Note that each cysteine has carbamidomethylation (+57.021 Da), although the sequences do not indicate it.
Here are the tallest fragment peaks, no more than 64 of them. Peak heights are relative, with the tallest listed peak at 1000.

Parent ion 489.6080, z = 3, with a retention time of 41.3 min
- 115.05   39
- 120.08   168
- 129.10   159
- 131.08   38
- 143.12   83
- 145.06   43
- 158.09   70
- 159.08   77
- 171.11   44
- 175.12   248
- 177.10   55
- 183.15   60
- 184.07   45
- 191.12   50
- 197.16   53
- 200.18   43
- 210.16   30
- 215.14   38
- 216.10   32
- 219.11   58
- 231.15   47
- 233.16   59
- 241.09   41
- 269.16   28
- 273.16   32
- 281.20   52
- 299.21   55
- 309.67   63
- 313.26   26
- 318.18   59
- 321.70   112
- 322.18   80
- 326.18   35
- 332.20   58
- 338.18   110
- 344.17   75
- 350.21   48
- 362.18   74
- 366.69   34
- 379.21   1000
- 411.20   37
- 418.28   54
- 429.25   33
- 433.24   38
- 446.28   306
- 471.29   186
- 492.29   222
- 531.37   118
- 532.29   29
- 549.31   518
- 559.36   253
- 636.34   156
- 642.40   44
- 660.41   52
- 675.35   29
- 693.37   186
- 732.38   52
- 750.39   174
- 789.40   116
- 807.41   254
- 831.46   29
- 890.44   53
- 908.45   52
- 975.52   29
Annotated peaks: 175.12 is y1; 322.18 is y2; 379.21 is y3; 492.29 is y4; 549.31 is y5; 636.34 is y6; 693.37 is y7; 750.39 is y8; 807.41 is y9; 908.45 is y10; 299.21 is b3; 446.28 is b4; 559.36 is b5; 660.41 is b6; 831.46 is b9; 975.52 is b11; 158.09 is y1-17; 362.18 is y3-17; 532.29 is y5-17; 309.67 is y6-18^2+; 675.35 is y7-18; 338.18 is y7-18^2+; 732.38 is y8-18; 366.69 is y8-18^2+; 789.40 is y9-18; 890.44 is y10-18; 210.16 is b2-18; 281.20 is b3-18; 429.25 is b4-17; 321.70 is b6-18^2+; 350.21 is b7-18^2+; 200.18 is a2; 418.28 is a4; 531.37 is a5; 115.05 is GG internal; 131.08 is TG-28 internal; 143.12 is VA-28 internal; 145.06 is GS internal; 159.08 is TG internal; 171.11 is VA internal; 191.12 is AF-28 internal; 215.14 is IT internal; 216.10 is TGG internal; 219.11 is AF internal; 318.18 is VAF internal; 332.20 is AFI internal; 433.24 is AFIT internal; 120.08 is F immonium
Plausible peptides:
1. KVAFITGGGSGIGFR (99%)
Modified residues: none; Chemical formula: C67H107N19O18; Calculated mass: 1465.8041 Da; Mass error: -1.3 ppm; Intensity explained: 85%; Precursor neutral mass: 1465.802 Da

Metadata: Taxon: Homo sapiens. Precursors were fragmented using HCD.